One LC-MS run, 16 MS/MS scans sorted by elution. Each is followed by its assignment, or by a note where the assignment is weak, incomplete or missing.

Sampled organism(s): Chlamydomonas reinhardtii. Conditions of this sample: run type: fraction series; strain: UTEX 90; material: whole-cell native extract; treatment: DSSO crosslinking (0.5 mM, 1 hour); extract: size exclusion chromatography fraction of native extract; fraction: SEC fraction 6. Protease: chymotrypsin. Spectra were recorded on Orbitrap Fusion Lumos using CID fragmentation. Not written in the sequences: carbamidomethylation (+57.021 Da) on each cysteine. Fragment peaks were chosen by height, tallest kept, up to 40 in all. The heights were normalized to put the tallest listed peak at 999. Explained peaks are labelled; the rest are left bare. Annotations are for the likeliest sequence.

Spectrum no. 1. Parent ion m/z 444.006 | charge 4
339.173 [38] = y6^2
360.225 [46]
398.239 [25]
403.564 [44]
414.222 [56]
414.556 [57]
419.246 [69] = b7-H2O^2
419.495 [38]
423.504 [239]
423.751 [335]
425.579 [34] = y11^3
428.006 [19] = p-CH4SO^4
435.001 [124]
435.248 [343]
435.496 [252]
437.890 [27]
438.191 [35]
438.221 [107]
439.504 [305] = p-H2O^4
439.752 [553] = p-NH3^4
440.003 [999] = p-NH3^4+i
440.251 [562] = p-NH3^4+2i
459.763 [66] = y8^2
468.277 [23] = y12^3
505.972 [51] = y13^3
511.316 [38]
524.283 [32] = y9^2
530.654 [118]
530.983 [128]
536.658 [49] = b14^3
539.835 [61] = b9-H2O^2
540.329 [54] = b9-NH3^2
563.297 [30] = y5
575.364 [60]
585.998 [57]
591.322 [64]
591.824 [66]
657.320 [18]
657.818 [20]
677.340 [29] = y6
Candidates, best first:
#1 QELKVKEIKNGRLAM(ox), 95%
Share of listed intensity explained: 56%
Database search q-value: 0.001

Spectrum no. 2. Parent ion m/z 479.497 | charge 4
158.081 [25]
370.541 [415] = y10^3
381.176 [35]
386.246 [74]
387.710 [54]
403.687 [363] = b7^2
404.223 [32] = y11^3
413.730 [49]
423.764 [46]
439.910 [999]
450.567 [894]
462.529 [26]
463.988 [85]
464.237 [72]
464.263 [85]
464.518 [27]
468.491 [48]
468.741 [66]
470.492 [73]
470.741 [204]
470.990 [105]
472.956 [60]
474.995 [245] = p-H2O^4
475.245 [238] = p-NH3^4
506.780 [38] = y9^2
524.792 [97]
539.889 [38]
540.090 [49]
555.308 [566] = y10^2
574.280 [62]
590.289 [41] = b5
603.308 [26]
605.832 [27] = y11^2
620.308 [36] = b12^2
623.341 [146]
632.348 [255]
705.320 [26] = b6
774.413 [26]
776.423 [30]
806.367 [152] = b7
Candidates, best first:
#1 KAFQDDTPAAPPPKREF, 85%
#2 other, 15%
Share of listed intensity explained: 37%
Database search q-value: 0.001

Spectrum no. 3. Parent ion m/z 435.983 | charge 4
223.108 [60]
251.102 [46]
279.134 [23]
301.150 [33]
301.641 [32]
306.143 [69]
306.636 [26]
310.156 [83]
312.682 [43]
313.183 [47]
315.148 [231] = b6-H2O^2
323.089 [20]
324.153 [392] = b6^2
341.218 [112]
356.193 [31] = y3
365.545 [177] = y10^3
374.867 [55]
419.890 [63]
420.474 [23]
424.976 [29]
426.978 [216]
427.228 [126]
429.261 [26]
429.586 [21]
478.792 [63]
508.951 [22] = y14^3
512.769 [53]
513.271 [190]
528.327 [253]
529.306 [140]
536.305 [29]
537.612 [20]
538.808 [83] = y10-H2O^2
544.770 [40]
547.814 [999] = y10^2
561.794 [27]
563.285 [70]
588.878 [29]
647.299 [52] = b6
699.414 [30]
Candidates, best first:
#1 TDKNSTPEKALTVSLH, 50%
#2 other, 50%

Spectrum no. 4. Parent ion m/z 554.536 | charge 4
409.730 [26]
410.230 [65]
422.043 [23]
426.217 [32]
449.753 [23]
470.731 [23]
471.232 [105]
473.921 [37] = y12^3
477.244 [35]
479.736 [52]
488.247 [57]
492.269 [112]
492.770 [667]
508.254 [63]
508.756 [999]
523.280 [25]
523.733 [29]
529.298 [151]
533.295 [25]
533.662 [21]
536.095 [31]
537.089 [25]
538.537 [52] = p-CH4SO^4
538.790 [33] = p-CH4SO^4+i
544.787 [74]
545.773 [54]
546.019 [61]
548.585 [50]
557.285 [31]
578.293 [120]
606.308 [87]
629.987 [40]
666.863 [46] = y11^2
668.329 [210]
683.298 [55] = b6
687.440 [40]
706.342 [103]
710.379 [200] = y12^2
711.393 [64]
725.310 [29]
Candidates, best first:
#1 PNEVNEISM(ox)ANSRQNVRKL, 60%
#2 other, 40%

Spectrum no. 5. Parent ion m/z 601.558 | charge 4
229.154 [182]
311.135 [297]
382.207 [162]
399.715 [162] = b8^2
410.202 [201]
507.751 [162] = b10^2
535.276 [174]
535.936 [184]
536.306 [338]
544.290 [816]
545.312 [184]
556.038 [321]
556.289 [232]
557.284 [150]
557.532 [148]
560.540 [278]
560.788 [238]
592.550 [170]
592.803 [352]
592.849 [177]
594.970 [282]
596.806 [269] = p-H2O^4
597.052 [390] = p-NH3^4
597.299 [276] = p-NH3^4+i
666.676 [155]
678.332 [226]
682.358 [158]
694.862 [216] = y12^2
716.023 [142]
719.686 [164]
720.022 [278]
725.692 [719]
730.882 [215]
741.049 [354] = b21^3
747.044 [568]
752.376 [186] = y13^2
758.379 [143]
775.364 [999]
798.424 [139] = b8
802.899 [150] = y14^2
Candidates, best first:
#1 KRNVGAGDTDATKKEIEQAAHY as its M+1 isotope, 60%
#2 other, 40%

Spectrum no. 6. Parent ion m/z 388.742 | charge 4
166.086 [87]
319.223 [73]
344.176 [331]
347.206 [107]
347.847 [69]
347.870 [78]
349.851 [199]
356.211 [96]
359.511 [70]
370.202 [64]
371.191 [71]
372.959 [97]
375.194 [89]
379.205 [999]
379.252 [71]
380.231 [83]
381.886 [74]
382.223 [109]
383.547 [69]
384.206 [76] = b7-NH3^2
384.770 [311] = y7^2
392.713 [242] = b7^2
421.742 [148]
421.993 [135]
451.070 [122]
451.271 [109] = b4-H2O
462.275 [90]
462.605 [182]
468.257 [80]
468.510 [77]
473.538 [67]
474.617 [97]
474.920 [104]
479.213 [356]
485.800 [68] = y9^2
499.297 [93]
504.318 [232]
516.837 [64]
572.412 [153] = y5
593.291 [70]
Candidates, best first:
#1 KKPDLSDPVLKAKL, 60%
#2 other, 40%

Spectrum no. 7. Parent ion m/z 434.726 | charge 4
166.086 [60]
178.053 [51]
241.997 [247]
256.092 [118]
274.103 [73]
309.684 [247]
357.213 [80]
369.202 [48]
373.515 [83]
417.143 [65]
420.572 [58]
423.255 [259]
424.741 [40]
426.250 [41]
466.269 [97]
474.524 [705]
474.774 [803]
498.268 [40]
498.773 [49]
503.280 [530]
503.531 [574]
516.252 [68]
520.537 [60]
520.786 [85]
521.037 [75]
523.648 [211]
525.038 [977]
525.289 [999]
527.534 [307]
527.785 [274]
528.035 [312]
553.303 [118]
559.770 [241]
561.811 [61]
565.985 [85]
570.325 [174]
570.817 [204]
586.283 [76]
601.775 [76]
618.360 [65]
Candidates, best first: no peptide assigned

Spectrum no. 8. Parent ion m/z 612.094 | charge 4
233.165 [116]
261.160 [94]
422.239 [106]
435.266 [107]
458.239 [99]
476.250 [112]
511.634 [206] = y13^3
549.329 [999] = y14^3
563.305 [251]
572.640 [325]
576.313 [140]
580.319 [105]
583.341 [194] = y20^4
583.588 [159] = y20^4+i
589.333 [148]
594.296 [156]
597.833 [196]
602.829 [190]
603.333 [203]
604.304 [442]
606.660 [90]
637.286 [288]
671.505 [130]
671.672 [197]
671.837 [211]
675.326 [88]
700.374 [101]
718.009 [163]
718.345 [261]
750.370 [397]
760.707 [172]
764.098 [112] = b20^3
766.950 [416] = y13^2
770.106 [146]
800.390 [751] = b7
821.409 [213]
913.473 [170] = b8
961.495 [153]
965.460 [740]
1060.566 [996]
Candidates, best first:
#1 DRQVSVDLPDQKGRLEILKVH, 60%
#2 other, 40%

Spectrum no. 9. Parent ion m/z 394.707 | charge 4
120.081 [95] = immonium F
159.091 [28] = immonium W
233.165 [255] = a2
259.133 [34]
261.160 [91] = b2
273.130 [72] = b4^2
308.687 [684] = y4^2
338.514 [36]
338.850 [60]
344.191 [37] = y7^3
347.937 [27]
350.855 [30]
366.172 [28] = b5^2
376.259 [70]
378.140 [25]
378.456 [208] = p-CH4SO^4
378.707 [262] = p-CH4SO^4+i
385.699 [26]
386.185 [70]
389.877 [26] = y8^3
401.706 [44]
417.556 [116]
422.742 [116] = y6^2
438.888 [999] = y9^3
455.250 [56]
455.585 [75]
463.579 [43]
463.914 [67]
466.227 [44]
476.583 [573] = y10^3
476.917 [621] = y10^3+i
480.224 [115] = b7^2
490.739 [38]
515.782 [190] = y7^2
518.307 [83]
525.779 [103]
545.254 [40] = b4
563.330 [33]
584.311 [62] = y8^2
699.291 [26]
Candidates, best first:
#1 FLM(ox)HWVEVRRW as its M+1 isotope, 99%
Share of listed intensity explained: 80%
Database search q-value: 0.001

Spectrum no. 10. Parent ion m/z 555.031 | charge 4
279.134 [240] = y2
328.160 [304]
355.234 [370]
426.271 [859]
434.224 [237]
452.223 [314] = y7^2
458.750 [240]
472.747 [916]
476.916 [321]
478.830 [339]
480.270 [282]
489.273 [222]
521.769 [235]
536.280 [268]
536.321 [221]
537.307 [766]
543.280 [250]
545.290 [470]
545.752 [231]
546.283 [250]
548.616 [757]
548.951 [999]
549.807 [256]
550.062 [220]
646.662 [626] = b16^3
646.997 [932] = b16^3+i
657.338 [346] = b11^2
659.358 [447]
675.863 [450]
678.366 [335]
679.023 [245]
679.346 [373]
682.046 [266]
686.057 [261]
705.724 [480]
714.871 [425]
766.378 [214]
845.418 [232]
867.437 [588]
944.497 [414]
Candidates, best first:
#1 KLRQELDDESVM(ox)NLHIPY as its M+1 isotope, 25%
#2 other, 75%

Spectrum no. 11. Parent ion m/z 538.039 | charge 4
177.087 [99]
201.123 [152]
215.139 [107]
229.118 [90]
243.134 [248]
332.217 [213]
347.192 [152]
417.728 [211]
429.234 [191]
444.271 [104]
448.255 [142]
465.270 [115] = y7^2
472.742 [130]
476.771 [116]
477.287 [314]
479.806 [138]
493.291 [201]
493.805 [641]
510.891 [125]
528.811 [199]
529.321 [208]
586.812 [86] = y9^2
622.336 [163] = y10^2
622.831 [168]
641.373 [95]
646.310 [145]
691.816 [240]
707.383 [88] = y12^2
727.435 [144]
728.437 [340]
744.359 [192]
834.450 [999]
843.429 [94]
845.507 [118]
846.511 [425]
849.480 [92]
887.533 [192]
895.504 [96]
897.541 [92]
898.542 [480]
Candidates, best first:
#1 FPKFSQGLAQDPTTRRIW as its M+1 isotope, 60%
#2 other, 40%

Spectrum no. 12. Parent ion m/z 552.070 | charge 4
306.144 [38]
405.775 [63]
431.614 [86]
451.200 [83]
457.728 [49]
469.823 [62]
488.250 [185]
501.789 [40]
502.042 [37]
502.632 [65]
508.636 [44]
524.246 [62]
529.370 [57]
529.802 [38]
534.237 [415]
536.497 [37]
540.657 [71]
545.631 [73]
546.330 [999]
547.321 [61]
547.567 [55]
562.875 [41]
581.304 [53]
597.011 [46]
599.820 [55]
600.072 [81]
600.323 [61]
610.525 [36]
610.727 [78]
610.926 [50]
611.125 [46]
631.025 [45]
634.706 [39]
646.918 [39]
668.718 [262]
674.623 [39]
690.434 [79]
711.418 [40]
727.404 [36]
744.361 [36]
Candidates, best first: unidentified

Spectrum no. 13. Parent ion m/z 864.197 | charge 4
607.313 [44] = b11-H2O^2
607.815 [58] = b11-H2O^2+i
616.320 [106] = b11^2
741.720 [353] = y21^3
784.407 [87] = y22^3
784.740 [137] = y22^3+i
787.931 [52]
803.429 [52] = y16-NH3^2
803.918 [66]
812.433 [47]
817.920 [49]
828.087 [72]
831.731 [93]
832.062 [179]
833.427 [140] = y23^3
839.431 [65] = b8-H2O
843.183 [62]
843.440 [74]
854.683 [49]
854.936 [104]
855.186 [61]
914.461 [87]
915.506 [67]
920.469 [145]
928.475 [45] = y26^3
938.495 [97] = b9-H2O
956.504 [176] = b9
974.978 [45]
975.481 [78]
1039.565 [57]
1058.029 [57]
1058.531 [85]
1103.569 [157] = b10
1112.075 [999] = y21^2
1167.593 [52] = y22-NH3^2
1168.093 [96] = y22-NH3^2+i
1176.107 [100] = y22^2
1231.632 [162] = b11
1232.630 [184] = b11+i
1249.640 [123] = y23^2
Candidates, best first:
#1 EKQVSVDAVFQPNEM(ox)IDTIAITKGHGVQGVVQ, 60%
#2 other, 40%

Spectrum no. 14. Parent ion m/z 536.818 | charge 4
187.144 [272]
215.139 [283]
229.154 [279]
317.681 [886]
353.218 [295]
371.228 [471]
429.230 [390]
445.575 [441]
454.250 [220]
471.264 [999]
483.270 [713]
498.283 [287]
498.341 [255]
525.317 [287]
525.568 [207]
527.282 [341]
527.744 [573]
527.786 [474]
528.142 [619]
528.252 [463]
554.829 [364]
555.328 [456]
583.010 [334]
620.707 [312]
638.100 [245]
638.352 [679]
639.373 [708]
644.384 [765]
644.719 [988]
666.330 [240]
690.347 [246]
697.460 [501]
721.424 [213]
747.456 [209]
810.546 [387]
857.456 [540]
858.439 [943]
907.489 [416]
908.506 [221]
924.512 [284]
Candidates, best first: unknown

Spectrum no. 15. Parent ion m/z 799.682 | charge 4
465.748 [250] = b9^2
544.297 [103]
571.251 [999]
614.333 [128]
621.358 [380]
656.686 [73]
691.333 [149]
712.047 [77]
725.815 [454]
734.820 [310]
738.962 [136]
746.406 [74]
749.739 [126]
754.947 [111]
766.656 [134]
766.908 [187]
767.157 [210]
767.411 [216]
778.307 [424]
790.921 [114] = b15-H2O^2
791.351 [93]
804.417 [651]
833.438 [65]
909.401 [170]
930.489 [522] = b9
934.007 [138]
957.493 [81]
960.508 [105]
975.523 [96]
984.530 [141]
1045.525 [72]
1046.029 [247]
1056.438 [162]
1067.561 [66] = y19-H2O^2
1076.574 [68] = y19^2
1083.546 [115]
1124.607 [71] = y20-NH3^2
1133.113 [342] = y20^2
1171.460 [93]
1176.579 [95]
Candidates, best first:
#1 RQYPAATAAINKALERNRDGLPATENLQL as its M+1 isotope, 55%
#2 other, 45%

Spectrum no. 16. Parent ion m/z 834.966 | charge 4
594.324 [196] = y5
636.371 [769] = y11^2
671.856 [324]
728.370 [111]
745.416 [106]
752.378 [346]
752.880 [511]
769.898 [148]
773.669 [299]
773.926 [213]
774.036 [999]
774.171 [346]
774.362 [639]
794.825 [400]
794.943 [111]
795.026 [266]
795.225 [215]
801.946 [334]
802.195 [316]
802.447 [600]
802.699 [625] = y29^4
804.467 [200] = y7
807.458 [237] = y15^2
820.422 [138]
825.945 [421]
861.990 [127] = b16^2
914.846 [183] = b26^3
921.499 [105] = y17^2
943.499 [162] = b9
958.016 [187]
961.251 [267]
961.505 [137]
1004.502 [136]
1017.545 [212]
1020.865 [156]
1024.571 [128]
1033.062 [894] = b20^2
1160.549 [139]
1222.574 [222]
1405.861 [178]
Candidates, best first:
#1 AGHQIHVSLPVNKLLDAGVDPKEIPLPHDLL as its M+1 isotope, 60%
#2 other, 40%